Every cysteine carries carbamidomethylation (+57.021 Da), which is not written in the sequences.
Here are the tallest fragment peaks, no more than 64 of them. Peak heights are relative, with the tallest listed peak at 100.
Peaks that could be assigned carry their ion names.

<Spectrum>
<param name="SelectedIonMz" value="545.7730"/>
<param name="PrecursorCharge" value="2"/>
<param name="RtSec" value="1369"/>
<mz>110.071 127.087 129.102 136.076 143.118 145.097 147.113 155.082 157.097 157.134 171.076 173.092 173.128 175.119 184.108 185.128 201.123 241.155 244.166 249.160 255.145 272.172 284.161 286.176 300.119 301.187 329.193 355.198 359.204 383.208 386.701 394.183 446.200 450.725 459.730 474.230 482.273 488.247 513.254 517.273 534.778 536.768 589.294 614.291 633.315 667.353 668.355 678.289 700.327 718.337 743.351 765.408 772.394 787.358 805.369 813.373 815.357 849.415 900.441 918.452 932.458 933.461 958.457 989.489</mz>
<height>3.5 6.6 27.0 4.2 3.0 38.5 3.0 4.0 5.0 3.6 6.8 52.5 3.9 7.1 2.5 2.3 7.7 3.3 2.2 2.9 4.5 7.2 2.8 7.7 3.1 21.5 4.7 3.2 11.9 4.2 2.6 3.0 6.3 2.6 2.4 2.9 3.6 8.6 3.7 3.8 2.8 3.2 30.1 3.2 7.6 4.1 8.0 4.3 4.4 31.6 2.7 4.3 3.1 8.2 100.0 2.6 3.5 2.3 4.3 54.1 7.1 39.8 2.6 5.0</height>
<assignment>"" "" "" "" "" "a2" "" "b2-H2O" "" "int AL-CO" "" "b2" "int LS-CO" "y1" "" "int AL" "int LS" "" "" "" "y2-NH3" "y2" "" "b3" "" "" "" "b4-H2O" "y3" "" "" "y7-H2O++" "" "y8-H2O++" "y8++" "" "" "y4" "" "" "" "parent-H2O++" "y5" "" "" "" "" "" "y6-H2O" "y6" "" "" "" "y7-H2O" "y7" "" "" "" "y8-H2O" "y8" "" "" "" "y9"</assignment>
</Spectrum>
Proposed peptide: TALSETESPR (0.99)
Mods: none; Formula: C44H75N13O19; Calculated monoisotopic mass: 1089.5302 Da; Precursor error: +1.1 ppm; Intensity explained: 64%; Cleavages seen: 9 of 9; Protein match: Sulfotransferase 2A1 (SULT2A1, Q06520); Location: 85-94; Taxon: Homo sapiens; Residues whose order the peaks leave open: none

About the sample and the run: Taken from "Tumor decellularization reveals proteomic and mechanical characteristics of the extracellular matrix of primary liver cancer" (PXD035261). Organism: Homo sapiens. Digestion enzyme: trypsin. Note that the data were acquired on Orbitrap Fusion Lumos with HCD fragmentation.